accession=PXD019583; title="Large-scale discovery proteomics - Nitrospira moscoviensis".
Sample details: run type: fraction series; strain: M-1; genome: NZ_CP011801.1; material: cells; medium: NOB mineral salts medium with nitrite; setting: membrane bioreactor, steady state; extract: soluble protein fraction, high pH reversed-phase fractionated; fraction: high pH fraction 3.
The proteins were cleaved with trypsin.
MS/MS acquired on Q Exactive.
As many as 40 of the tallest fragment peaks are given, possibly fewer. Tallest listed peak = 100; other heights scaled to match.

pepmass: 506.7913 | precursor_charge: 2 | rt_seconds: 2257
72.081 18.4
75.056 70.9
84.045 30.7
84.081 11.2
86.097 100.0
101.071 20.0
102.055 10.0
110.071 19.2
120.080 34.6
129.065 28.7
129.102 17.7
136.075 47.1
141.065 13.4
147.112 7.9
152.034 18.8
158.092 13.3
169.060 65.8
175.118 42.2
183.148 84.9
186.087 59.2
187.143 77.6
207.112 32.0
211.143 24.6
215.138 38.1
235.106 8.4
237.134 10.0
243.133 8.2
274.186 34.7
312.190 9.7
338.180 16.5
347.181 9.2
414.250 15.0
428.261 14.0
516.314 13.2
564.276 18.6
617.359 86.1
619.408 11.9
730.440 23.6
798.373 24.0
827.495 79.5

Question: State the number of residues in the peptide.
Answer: 9 amino acid residues.

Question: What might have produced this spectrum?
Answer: GQPITLEVR (prob. 0.99)

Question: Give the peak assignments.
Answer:
immonium V: 72.08
immonium E-H2O: 84.05
immonium L/I: 86.10
immonium Q: 101.07
immonium E: 102.06
a2: 158.09
b2-NH3: 169.06
y1: 175.12
int PI-CO: 183.15
b2: 186.09
int IT-CO: 187.14
int PI: 211.14
int IT: 215.14
int LE: 243.13
y2: 274.19
int PIT: 312.19
y7++: 414.25
y4: 516.31
y5: 617.36
y6: 730.44
y7: 827.50